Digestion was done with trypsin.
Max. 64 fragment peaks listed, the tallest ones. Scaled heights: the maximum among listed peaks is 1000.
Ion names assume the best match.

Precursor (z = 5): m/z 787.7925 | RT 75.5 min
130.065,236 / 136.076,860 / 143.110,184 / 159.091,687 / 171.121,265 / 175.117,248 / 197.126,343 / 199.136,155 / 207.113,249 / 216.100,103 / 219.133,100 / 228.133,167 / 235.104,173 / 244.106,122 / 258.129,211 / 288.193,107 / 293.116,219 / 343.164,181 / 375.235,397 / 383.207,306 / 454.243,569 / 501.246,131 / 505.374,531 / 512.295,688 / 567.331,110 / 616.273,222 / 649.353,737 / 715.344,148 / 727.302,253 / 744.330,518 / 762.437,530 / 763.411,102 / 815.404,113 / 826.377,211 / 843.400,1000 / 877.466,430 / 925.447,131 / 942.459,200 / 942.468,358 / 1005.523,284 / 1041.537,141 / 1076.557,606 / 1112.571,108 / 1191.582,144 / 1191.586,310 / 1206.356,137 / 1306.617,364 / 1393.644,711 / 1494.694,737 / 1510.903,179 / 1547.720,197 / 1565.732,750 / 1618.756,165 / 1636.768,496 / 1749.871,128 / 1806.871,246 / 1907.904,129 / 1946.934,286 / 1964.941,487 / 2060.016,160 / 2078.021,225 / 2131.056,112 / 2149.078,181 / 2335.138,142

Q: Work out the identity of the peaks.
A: 136.08 (imm. Y), 159.09 (imm. W), 175.12 (y1), 216.10 (int(TN)), 228.13 (b2), 293.12 (int(YE)), 343.16 (b3), 375.24 (y3), 383.21 (int(PVW)), 454.24 (int(PVWA)), 501.25 (int(WTNV)), 512.30 (y4), 567.33 (int(PVWAI)), 649.35 (y5), 727.30 (b6-NH3), 744.33 (b6), 762.44 (y6), 815.40 (a7), 826.38 (b7-NH3), 843.40 (b7), 877.47 (y7), 925.45 (b8-NH3), 942.47 (b8), 1005.52 (y8), 1041.54 (b9), 1076.56 (y9), 1112.57 (b10), 1191.59 (y10), 1306.62 (y11), 1393.64 (y12), 1494.69 (y13), 1547.72 (y14-H2O), 1565.73 (y14), 1618.76 (y15-H2O), 1636.77 (y15), 1806.87 (y17), 1907.90 (y18), 1946.93 (y19-H2O), 1964.94 (y19), 2060.02 (y20-H2O), 2078.02 (y20), 2131.06 (y21-H2O), 2149.08 (y21), 2335.14 (y22)

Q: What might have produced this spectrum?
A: VQDWTNVVVAYEPVWAIGTGLAATSDDAQDIHHSIR (confident)

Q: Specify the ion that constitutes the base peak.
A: What appears at m/z 843.400 is b7, namely the first 7 residues (VQDWTNV), charge 1+.